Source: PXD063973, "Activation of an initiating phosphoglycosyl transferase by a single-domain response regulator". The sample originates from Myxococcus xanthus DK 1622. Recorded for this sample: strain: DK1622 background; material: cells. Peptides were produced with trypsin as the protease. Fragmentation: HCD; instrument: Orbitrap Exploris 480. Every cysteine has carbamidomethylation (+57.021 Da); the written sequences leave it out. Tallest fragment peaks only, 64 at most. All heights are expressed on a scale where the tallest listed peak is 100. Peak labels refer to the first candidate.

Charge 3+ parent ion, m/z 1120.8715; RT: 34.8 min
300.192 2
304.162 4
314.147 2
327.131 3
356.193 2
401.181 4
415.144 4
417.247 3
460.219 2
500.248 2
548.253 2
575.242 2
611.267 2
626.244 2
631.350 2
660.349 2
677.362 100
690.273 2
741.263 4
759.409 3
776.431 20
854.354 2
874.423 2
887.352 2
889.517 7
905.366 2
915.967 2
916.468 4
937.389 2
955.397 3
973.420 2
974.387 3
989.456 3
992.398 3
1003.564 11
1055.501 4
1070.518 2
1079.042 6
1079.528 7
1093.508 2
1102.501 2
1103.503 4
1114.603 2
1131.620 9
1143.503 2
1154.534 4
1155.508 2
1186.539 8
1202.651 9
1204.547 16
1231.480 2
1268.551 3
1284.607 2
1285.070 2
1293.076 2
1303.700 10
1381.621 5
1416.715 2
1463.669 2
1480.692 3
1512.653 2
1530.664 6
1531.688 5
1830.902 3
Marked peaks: y2+ +ER at 304.162, y3+ +L at 417.247, y5+ +PY at 677.362, y6+ +V at 776.431, y7+ +L at 889.517, y8+ +N at 1003.564, y9+ +Q at 1131.620, y10+ +A at 1202.651, y11+ +T at 1303.700, y16+ at 1830.902, y16++ at 915.967, y19++ +PND at 1079.042, b3+ +LVS at 300.192, b6+ +PSF at 631.350, b7+ +Q at 759.409, b8+ +D at 874.423, b9+ +D at 989.456, b11+ +GG at 1103.503, b12+ +T at 1204.547, b15+ +PND at 1530.664, y9-NH3+ at 1114.603, y19-NH3++ at 1070.518, y24-NH3++ at 1293.076, b12-H2O+ at 1186.539, b15-H2O+ at 1512.653, int(AQN) at 314.147, int(PND) at 327.131, int(QNL) at 356.193, int(DPSD) at 415.144, int(PSFQ) at 460.219, int(PSFQD) at 575.242, int(PNDPSD) at 626.244, int(PSFQDD) at 690.273, y16++ iso1 at 916.468
Candidates:
- LVSPSFQDDGGTPNDPSDDLTAQNLVPYLER | very strong
Modifications: none; Precursor mass error: +4.0 ppm; Share of listed intensity explained: 76%; Bonds covered: 17 of 30; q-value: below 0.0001; Protein: Lipoprotein (MXAN_2525, Q1D9C9); Protein positions: 58-88; Taxon: Myxococcus xanthus; Residues the ladder does not order: L1-S3, P4-F6, P13-D15, P16-L20, P27-Y28, E30-R31